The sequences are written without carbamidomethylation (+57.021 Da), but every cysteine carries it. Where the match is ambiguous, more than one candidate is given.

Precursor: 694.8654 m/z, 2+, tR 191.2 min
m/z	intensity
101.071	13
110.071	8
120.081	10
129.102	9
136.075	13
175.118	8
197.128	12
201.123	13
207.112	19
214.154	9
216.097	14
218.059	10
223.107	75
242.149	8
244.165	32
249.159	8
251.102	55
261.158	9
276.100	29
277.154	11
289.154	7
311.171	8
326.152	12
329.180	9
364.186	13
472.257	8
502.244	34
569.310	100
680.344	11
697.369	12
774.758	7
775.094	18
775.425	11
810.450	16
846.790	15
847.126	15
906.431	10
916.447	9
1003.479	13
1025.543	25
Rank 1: SYLSQLQPPMPK (almost certain, 99%)
Modified residues: none
Chemical formula: C63H101N15O18S
Error: -0.5 ppm
Intensity explained: 66%
Backbone bonds with an ion: 7 of 11
Protein: Polynucleotide 5'-hydroxyl-kinase NOL9 (NOL9, Q5SY16)
Position in protein: 526-537
Species: Homo sapiens
Observed mass: 1387.716 Da
Matched peaks: Imm-Q (101.071), y1-H2O (129.102), Imm-Y (136.075), LS internal (201.123), QL-CO internal (214.154), SQ internal (216.097), a2 (223.107), QL internal (242.149), y2 (244.165), YL-CO internal (249.159), b2 (251.102), YL internal (277.154), LSQ-H2O internal (311.171), PPM internal (326.152), LSQ internal (329.180), b3 (364.186), y4 (472.257), y5 (569.310), y6-NH3 (680.344), y6 (697.369), y7 (810.450), y9 (1025.543)

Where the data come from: Sample origin: Homo sapiens. Fragmented using HCD.